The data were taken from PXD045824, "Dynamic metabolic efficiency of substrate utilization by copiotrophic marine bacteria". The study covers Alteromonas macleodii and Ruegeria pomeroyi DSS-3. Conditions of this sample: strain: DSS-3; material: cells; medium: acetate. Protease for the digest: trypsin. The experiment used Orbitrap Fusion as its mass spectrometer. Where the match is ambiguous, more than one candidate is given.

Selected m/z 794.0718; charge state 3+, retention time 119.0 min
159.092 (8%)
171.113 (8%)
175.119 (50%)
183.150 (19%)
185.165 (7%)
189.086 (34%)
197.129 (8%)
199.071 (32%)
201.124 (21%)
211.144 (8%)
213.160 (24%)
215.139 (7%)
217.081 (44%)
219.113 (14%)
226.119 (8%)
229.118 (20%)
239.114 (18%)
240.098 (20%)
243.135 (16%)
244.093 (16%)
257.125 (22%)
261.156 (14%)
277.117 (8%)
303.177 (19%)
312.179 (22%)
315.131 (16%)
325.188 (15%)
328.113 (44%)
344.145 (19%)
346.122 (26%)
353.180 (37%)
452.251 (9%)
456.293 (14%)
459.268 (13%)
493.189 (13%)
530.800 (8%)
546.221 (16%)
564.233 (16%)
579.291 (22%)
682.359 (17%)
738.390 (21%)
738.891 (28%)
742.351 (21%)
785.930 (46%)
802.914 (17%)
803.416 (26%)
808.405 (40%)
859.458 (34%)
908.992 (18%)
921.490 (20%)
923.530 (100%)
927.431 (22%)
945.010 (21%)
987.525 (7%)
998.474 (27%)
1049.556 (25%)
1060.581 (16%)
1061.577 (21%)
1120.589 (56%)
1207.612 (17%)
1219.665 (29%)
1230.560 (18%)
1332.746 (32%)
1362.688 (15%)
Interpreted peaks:
  175.119 y1+ +R
  456.293 y4+ +PLA
  923.530 y9+
  1060.581 y10+ +H
  530.800 y10++
  1362.688 y13+ +GMN
  738.390 y14++ +I
  802.914 y15++ +E
  859.458 y16++ +I
  908.992 y17++ +V
  217.081 b2+ +DT
  346.122 b3+ +E
  493.189 b4+ +F
  564.233 b5+ +A
  927.431 b17++
  199.071 b2-H2O+
  328.113 b3-H2O+
  546.221 b5-H2O+
  189.086 a2+
  738.891 y14++ 13C
  803.416 y15++ 13C
  1061.577 y10+ 13C
Proposed peptide: DTEFAVIEIGMNHPGEIAPLAR, probability 99%
Modified residues: none; Chemical formula: C105H166N28O33S; Calculated mass: 2379.1893 Da; Mass error: +1.8 ppm; Intensity explained: 43%; Bond coverage: 13 of 21; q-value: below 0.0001; Protein: UDP-N-acetylmuramoyl-tripeptide--D-alanyl-D-alanine ligase (murF, Q5LU75); Residues: 152-173; Taxon: Ruegeria pomeroyi; Observed mass: 2379.194 Da